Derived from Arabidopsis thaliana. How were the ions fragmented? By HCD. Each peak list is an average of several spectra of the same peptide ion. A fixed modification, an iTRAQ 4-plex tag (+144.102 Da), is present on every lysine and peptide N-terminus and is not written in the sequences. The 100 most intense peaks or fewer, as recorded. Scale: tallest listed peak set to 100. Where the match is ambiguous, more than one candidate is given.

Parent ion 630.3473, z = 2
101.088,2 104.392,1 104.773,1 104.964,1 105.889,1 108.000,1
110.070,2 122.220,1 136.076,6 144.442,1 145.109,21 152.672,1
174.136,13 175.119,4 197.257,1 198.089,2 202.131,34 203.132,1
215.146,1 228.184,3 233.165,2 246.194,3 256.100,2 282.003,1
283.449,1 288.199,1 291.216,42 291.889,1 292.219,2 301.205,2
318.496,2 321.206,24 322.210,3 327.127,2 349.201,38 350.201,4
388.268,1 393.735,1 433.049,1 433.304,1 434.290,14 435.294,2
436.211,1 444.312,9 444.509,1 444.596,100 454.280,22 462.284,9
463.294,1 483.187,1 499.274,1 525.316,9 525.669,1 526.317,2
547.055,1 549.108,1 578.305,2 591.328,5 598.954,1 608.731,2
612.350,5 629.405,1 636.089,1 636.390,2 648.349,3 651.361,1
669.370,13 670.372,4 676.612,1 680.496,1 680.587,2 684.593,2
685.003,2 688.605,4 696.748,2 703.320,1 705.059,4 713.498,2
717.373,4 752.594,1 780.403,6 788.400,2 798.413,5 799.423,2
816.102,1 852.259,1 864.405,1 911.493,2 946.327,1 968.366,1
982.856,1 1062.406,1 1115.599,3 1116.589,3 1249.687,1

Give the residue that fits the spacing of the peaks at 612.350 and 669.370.
Gap of 57.020 observed, consistent with residue mass 57.021 for glycine (G).

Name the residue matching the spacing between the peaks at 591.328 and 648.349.
Difference 57.021, in line with glycine (G) (residue mass 57.021).

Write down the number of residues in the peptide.
The peptide has 9 residues.

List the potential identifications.
* GFIEGSAYK (secure)

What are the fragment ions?
y1: 291.216
y2: 454.280
y3: 525.316
y4: 612.350
y5: 669.370
y6: 798.413
y7: 911.493
b1: 202.131
b2: 349.201
b3: 462.284
b4: 591.328
b5: 648.349
y5-H2O: 651.361
y6-H2O: 780.403
b6-H2O: 717.373
b7-H2O: 788.400
a1: 174.136
a2: 321.206
a3: 434.290
Imm-Y: 136.076
intact tag: 145.109
b1 iso1: 203.132
y1 iso1: 292.219
a2 iso1: 322.210
b2 iso1: 350.201
a3 iso1: 435.294
b3 iso1: 463.294
y3 iso1: 526.317
y5 iso1: 670.372
y6 iso1: 799.423

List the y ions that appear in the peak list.
y1, y2, y3, y4, y5, y6 and y7.

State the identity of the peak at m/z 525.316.
Identity of m/z 525.316: y3 - the last 3 residues (AYK), charge 1+.

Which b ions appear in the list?
b1, b2, b3, b4 and b5.

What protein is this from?
Temperature-induced lipocalin-1 (TIL, Q9FGT8), residues 65 to 73.